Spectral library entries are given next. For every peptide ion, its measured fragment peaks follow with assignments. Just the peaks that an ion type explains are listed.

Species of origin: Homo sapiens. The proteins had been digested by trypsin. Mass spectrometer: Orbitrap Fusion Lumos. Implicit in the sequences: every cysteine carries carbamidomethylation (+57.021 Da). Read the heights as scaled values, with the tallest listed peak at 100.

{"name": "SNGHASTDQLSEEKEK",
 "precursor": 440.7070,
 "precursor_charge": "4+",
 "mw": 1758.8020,
 "peakList": [[147.11, 10, "y_1"], [167.09, 6, "internal-GH-CO"], [185.05, 6, "b_2-NH3"], [189.09, 7, "internal-ST"], [195.09, 13, "internal-GH"], [199.07, 6, "internal-TD-H2O"], [202.08, 7, "b_2"], [217.08, 11, "internal-TD"], [244.09, 8, "internal-DQ"], [258.14, 24, "y_2-H2O"], [266.12, 7, "internal-GHA"], [276.16, 10, "y_2"], [375.19, 15, "y_6++"], [385.66, 10, "b_8++"], [404.25, 12, "y_3"], [450.17, 12, "b_5-NH3"], [486.75, 11, "y_8-H2O++"], [487.25, 21, "y_8-NH3++"], [533.29, 23, "y_4"], [553.27, 8, "y_9++"], [662.33, 22, "y_5"], [682.83, 11, "y_12++"], [731.36, 11, "y_6-H2O"], [749.37, 100, "y_6"], [770.31, 13, "b_8"], [862.45, 25, "y_7"], [973.48, 10, "y_8-NH3"]]}
Probability: 0.99

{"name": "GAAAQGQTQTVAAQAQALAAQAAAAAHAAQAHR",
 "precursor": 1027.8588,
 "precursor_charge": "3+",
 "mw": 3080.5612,
 "peakList": [[175.12, 55, "y_1"], [200.10, 83, "b_3"], [243.14, 17, "a_4"], [271.14, 100, "b_4"], [283.14, 23, "y_5-NH3++"], [312.18, 15, "y_2"], [314.14, 13, "internal-QGQ"], [328.16, 26, "internal-QAQ"], [342.18, 16, "internal-AAAQ"], [382.17, 18, "b_5-NH3"], [383.21, 20, "y_3"], [399.20, 41, "b_5"], [456.21, 16, "b_6"], [511.27, 21, "y_4"], [582.31, 17, "y_5"], [637.32, 22, "y_13++"], [653.35, 44, "y_6"], [667.32, 15, "b_8-H2O"], [672.85, 15, "y_14++"], [685.33, 14, "b_8"], [790.40, 60, "y_7"], [861.44, 54, "y_8"], [899.97, 22, "y_19++"], [932.48, 70, "y_9"], [963.99, 24, "y_20++"], [999.52, 53, "y_21++"], [1003.51, 61, "y_10"], [1035.03, 79, "y_22++"], [1074.55, 71, "y_11"], [1084.57, 59, "y_23++"], [1135.09, 47, "y_24++"], [1145.59, 86, "y_12"], [1155.57, 13, "b_13"], [1190.62, 18, "y_25-NH3++"], [1191.11, 28, "y_25-NH3++ M+1"], [1199.11, 23, "y_25++"], [1249.64, 59, "y_26++"], [1273.64, 50, "y_13"], [1333.18, 13, "y_28-H2O++"], [1342.19, 40, "y_28++"], [1344.68, 83, "y_14"], [1415.71, 89, "y_15"], [1528.80, 34, "y_16"], [1599.83, 40, "y_17"], [1727.89, 16, "y_18"], [1798.92, 22, "y_19"], [1926.97, 13, "y_20"]]}
Probability: 0.99